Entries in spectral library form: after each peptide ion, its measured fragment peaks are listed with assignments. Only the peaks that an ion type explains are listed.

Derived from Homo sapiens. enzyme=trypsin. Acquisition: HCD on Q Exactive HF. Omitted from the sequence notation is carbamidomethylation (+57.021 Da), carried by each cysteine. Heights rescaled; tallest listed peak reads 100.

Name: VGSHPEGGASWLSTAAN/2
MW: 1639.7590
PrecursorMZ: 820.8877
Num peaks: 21
110.071 12 H immonium
133.061 56 y1
157.097 8 b2
159.092 100 W immonium
187.071 20 y2-NH3
204.098 30 y2
242.114 26 int(STA-H2O)
244.130 11 b3
260.124 15 int(STA)
274.119 16 int(SW)
275.133 9 y3
331.161 17 int(STAA)
524.239 20 b11-H2O^2+
533.241 27 b11^2+
589.781 12 b12^2+
792.360 30 b9
861.385 33 b10-H2O
879.397 38 b10
1047.463 22 b11-H2O
1065.469 79 b11
1178.553 28 b12
Assignment confidence: 99%

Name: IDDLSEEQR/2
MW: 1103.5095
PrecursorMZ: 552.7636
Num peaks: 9
158.092 21 y1-NH3
175.119 100 y1
201.123 21 a2
303.178 10 y2
344.143 18 b3
648.295 33 y5
761.377 16 y6
876.411 28 y7
991.432 28 y8
Assignment confidence: 99%

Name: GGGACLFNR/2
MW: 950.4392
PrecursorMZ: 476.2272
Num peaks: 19
112.087 11 R-NH3 immonium
115.051 15 b2
120.081 22 F immonium
133.043 24 C(cam) immonium
158.093 24 y1-NH3
172.072 47 b3
175.119 100 y1
215.115 28 a4
243.109 15 b4
272.136 11 y2-NH3
289.097 8 int(GAC)
289.164 21 y2
419.204 11 y7^2+
436.230 65 y3
549.315 66 y4
692.322 10 y5-NH3
709.344 80 y5
780.387 10 y6
837.410 31 y7
Assignment confidence: 99%

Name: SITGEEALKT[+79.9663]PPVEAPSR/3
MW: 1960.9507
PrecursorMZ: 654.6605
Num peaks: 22
173.129 100 a2
175.120 20 y1
201.124 33 b2
288.120 7 int(TGE)
302.172 11 b3
359.205 10 y3
426.734 28 y8^2+
430.242 11 y4
468.252 12 y9-H3PO4^2+
559.286 17 y5
658.354 8 y6
688.321 30 b7
688.882 11 y13-H3PO4^2+
728.866 6 y13-H2O^2+
755.407 17 y7
781.914 10 y15-H3PO4^2+
830.906 13 y15^2+
832.440 26 y16-H3PO4^2+
852.460 45 y8
881.428 25 y16^2+
881.929 37 y16^2+ isotope
935.498 30 y9-H3PO4
Assignment confidence: 99%

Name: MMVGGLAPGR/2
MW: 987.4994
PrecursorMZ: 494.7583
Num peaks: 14
158.093 8 y1-NH3
175.119 47 y1
228.135 5 int(GGL)
235.094 64 a2
263.088 48 b2
312.168 26 y3-NH3
329.193 20 y3
383.204 4 y4-NH3
400.231 20 y4
513.314 6 y5
570.337 20 y6
627.358 100 y7
726.426 76 y8
857.468 11 y9
Assignment confidence: 99%